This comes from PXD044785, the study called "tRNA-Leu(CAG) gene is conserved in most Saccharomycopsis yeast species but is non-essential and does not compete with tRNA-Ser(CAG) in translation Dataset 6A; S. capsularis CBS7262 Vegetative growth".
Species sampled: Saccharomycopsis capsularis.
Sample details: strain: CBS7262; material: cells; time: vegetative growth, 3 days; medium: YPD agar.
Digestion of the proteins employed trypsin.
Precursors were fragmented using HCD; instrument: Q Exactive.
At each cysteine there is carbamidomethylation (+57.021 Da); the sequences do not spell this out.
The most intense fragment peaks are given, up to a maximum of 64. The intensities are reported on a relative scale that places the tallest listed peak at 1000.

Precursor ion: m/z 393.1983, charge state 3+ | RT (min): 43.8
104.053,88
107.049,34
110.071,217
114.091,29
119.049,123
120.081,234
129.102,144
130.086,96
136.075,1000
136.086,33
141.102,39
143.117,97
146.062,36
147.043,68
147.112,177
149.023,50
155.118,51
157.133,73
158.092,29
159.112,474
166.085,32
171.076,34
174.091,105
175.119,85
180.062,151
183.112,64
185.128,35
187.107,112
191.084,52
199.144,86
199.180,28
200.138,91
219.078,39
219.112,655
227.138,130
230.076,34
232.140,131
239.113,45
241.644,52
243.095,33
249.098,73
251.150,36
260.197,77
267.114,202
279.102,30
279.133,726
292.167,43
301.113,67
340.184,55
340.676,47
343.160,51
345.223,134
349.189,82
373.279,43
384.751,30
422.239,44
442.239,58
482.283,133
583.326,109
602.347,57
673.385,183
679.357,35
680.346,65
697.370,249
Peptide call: YMSVNTHLGR (confident, 99%)
Theoretical neutral mass: 1176.5710 Da; Backbone bonds with an ion: 7 of 9; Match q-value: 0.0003; Protein: non-specific serine/threonine protein kinase (DASC09_034890, A0AAV5QNY8); Position in protein: 210-219; Residues whose order the peaks leave open: Y1-M2, S3-V4
Interpreted peaks: 104.053 -> immonium M | 110.071 -> immonium H | 136.075 -> immonium Y | 158.092 -> y1-NH3 | 175.119 -> y1 | 232.140 -> y2 | 241.644 -> y4 2+ | 267.114 -> a2 | 292.167 -> y5 2+ | 340.184 -> y6-H2O 2+ | 340.676 -> y6-NH3 2+ | 345.223 -> y3 | 349.189 -> y6 2+ | 442.239 -> y8 2+ | 482.283 -> y4 | 583.326 -> y5 | 679.357 -> y6-H2O | 680.346 -> y6-NH3 | 697.370 -> y6